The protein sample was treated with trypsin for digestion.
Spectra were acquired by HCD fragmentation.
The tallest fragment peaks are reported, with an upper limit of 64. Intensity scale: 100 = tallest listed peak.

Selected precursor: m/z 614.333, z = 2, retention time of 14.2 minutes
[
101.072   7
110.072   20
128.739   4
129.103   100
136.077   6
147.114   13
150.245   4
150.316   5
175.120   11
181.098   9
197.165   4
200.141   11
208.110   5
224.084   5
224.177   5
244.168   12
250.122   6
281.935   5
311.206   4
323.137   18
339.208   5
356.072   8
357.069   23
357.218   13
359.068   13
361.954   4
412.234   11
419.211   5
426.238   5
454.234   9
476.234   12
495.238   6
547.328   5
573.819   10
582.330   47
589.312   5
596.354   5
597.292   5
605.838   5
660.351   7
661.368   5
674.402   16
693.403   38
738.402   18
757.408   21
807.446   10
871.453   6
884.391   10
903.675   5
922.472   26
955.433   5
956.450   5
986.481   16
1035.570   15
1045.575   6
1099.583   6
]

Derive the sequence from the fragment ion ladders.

With m/z 614.333 and charge 2+, the precursor has a neutral mass of 1226.651 Da.

Series: y; read from: C-terminus; start: water plus a proton (19.018):
y1 175.120: +156.102 = R
y3 419.211: +244.091 = a gap (could be M(+15.99) + P, in either order)
y4 476.234: +57.023 = G
y5 589.312: +113.078 = L/I
y6 660.351: +71.039 = A
y7 757.408: +97.057 = P
y8 871.453: +114.045 = N
y9 986.481: +115.028 = D
y10 1099.583: +113.102 = L/I
Subtract the last y ion from the whole peptide (MH+): 128.08 = K

Reading, N- to C-terminus: KLDNPALG<244.091>R (unresolved stretches are given as masses). L = Leu or Ile.

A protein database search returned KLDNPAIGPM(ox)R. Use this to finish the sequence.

PM(ox) accounts for the 244.091 gap (calc. 244.088).
Whole peptide: calculated 1226.644 Da, measured 1226.651.

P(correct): 0.99
Peak identities: 175.120 = y1; 224.177 = b2-H2O; 339.208 = b3-H2O; 357.218 = b3; 412.234 = y4-CH4SO; 419.211 = y3; 454.234 = b4-NH3; 476.234 = y4; 589.312 = y5; 596.354 = y6-CH4SO; 660.351 = y6; 757.408 = y7; 871.453 = y8; 986.481 = y9; 1035.570 = y10-CH4SO; 1099.583 = y10